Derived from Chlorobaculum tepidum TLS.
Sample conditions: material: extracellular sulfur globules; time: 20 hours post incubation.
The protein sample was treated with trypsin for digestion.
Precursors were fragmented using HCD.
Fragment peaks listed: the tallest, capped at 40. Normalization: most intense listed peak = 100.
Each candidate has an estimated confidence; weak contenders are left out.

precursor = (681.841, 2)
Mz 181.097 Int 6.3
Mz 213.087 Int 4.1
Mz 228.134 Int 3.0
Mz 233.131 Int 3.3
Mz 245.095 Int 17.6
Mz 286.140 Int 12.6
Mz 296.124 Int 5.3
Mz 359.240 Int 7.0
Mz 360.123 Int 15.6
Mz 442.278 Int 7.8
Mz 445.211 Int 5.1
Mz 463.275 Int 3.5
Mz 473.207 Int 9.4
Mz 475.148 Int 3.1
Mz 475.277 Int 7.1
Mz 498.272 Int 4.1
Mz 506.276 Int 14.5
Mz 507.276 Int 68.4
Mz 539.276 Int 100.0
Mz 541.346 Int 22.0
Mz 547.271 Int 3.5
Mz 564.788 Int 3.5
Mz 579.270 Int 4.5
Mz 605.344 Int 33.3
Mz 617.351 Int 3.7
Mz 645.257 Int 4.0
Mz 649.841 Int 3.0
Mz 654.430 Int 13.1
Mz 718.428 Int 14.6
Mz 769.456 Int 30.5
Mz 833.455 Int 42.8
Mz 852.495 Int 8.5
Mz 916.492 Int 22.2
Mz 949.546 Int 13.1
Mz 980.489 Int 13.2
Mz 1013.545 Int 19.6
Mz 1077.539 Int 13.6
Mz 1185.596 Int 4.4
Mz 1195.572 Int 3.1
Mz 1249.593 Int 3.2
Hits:
#1 LGDPM(ox)DIVM(ox)AIR [almost certain]
Modifications: oxidation on M5 and oxidation on M9; Elemental formula: C57H99N15O19S2; Calculated mass: 1361.6683 Da; Bonds covered: 8 of 11; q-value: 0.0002; Protein's organism: Chlorobaculum tepidum
Ions assigned: 359.240: y3 +AIR, 506.276: y4 +M(ox), 605.344: y5 +V, 718.428: y6 +I, 833.455: y7 +D, 980.489: y8 +M(ox), 1077.539: y9 +P, 539.276: y9 2+, 1249.593: y11 +GD, 286.140: b3 +LGD, 645.257: b6 +PM(ox)D, 442.278: y4-CH4SO, 541.346: y5-CH4SO, 654.430: y6-CH4SO, 769.456: y7-CH4SO, 916.492: y8-CH4SO, 1013.545: y9-CH4SO, 507.276: y9-CH4SO 2+, 1185.596: y11-CH4SO, 649.841: parent-CH4SO 2+, 213.087: internal DP, 245.095: internal PM(ox), 360.123: internal DPM(ox), 473.207: internal PM(ox)DI, 475.148: internal DPM(ox)D